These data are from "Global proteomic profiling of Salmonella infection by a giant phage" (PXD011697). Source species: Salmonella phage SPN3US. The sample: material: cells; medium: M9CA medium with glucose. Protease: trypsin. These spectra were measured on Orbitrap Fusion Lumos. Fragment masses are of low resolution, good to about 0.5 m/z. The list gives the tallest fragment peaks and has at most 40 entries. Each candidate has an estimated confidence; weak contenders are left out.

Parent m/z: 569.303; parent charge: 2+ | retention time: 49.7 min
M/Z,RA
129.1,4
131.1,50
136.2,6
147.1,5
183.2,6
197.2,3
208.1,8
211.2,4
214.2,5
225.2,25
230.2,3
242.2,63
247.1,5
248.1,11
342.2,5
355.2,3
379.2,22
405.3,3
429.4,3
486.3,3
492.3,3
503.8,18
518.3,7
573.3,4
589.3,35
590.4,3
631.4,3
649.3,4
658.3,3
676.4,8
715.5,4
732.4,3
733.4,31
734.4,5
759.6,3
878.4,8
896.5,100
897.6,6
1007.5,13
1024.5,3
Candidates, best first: {"LQYGSPIMTK": 0.99}
Modifications: none | Formula: C51H84N12O15S | Cleavages seen: 9 of 9 | Residues whose order the peaks leave open: none
Ion assignments: 147.1 y1 | 248.1 y2 | 379.2 y3 | 492.3 y4 | 589.3 y5 | 676.4 y6 | 733.4 y7 | 896.5 y8 | 1024.5 y9 | 242.2 b2 | 405.3 b3 | 129.1 y1-H2O | 230.2 y2-H2O | 658.3 y6-H2O | 715.5 y7-H2O | 878.4 y8-H2O | 1007.5 y9-NH3 | 503.8 y9-H2O 2+ | 225.2 b2-NH3 | 214.2 a2 | 136.2 immonium Y | 590.4 y5 isotope | 734.4 y7 isotope | 897.6 y8 isotope